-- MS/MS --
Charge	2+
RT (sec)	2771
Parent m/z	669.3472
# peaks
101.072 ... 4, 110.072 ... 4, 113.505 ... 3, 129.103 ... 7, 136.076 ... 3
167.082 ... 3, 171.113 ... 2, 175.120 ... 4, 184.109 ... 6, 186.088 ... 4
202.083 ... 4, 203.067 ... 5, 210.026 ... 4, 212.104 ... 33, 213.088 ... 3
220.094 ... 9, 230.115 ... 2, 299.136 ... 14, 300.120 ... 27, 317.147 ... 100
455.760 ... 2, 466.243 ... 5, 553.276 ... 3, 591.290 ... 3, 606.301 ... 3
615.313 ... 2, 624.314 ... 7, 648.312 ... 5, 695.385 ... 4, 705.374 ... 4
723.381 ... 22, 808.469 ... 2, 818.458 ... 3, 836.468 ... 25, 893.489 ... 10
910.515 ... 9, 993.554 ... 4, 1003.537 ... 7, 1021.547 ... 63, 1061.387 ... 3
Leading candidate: GTGLHSAVLGQPNS
Conf.: 0.99
PTMs: none | Error: +4.7 ppm | Bond coverage: 8 of 13 | Specificity: one end was not made by the enzyme | Order not fixed by the main ion series: G1-H5, N13-S14
Peak labels:
y2: 220.094
y3: 317.147
y6: 615.313
b5: 466.243
b6: 553.276
b7: 624.314
b8: 723.381
b9: 836.468
b10: 893.489
b11: 1021.547
y2-H2O: 202.083
y2-NH3: 203.067
y3-H2O: 299.136
y3-NH3: 300.120
b7-H2O: 606.301
b8-H2O: 705.374
b9-H2O: 818.458
b11-H2O: 1003.537
a8: 695.385
a9: 808.469
a11: 993.554
int(GL): 171.113
int(PN-CO): 184.109
int(GQ): 186.088
int(PN): 212.104
imm Q: 101.072
imm H: 110.072

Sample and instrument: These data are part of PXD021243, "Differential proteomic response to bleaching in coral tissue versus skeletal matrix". The sample: organism: Montipora capitata; material: skeletal matrix; treatment: non-bleached. Digested with trypsin. The mass spectrometer used was Q Exactive, with HCD as the fragmentation method.